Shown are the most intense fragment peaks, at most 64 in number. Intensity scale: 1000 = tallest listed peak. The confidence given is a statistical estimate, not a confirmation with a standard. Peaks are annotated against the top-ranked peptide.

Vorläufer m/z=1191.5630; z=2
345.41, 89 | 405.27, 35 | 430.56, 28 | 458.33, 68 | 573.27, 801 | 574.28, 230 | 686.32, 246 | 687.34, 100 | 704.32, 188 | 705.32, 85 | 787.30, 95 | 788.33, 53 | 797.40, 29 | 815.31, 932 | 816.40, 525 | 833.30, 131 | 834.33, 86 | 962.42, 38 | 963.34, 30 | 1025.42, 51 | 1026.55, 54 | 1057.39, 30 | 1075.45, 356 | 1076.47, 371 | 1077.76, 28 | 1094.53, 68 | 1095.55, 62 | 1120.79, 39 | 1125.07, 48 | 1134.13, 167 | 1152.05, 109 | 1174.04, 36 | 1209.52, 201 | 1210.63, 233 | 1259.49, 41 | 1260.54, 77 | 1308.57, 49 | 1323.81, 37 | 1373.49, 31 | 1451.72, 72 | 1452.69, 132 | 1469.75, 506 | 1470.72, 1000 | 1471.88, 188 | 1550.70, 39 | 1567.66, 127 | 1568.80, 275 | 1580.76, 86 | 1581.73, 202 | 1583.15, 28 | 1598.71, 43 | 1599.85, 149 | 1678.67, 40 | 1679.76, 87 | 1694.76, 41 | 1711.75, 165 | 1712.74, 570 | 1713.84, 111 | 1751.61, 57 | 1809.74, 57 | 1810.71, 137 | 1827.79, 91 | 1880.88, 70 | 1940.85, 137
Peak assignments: 405.27 [y3 +ETR], 704.32 [y6 +GLE], 833.30 [y7 +E], 962.42 [y8 +E], 1075.45 [y9 +L], 1470.72 [y12 +LS(+79.97)D], 1567.66 [y13 +P], 1809.74 [y15 +LE], 458.33 [b2 +(+229.16)-DL], 573.27 [b3 +D], 686.32 [b4 +L], 815.31 [b5 +E], 1025.42 [b7 +PL], 1057.39 [y9-H2O], 1259.49 [y11-H3PO4], 1469.75 [y13-H3PO4], 1550.70 [y13-NH3], 1598.71 [y14-H3PO4], 1711.75 [y15-H3PO4], 797.40 [b5-H2O], 1094.53 [b8-H3PO4], 1209.52 [b9-H3PO4], 1451.72 [b11-H3PO4], 1580.76 [b12-H3PO4], 787.30 [a5], 574.28 [b3+i], 687.34 [b4+i], 705.32 [y6+i], 816.40 [b5+i], 834.33 [y7+i], 1471.88 [y12+i]
Sequence: (+229.16)-DLDLEPLS(+79.97)DLEEGLEETR (prob. 99%)
Modifications: a TMT 6/10/11-plex tag on the N-terminus and phosphorylation on S8
Monoisotopic mass: 2381.1090 Da
Error: +1.0 ppm

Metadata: The specimen is from Homo sapiens. Recorded for this sample: strain: HEK293T; material: cells; extract: phosphopeptide enrichment (Fe-NTA); fraction: 2. The protease here was trypsin. Tandem mass spectra were obtained on Orbitrap Fusion Lumos by means of CID fragmentation. Fragments were measured at unit resolution, so match them within 0.5 m/z.